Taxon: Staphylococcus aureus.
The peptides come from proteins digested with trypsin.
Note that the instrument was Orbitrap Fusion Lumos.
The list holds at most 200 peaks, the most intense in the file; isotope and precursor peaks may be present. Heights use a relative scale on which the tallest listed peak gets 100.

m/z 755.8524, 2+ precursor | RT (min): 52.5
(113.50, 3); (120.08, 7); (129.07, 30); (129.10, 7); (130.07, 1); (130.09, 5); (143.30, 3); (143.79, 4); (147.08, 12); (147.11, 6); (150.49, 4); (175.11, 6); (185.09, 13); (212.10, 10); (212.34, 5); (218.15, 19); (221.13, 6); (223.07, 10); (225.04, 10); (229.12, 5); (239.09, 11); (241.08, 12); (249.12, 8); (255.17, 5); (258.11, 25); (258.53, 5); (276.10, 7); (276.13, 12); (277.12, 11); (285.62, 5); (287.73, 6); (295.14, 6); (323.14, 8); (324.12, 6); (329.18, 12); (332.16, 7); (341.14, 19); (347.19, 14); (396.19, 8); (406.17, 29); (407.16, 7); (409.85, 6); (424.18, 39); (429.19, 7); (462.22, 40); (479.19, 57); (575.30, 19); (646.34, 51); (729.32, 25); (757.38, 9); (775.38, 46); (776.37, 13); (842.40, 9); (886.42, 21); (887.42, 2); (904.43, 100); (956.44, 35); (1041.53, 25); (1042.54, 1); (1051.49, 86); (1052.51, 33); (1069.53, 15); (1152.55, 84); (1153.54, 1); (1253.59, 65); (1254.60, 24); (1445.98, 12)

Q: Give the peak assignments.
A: 147.11 (y1), 218.15 (y2), 347.19 (y3), 462.22 (y4), 575.30 (y5), 646.34 (y6), 775.38 (y7), 904.43 (y8), 1051.49 (y9), 1152.55 (y10), 1253.59 (y11), 258.11 (b2), 129.10 (y1-18), 130.09 (y1-17), 329.18 (y3-18), 886.42 (y8-18), 241.08 (b2-17), 341.14 (b3-18), 221.13 (internal-TF-28), 229.12 (internal-LD), 249.12 (internal-TF), 277.12 (internal-FE), 120.08 (immonium F), 887.42 (y8-18 iso1), 1153.54 (y10 iso1), 1254.60 (y11 iso1)

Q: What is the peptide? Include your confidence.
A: EQTTFEEALDEAK
Posterior probability: 99%

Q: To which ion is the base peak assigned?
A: Ion y8 is the peak at m/z 904.43: the last 8 residues (EEALDEAK), charge 1+.

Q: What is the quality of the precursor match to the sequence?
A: That is an error of +4.5 ppm, since the calculated m/z is 755.8490.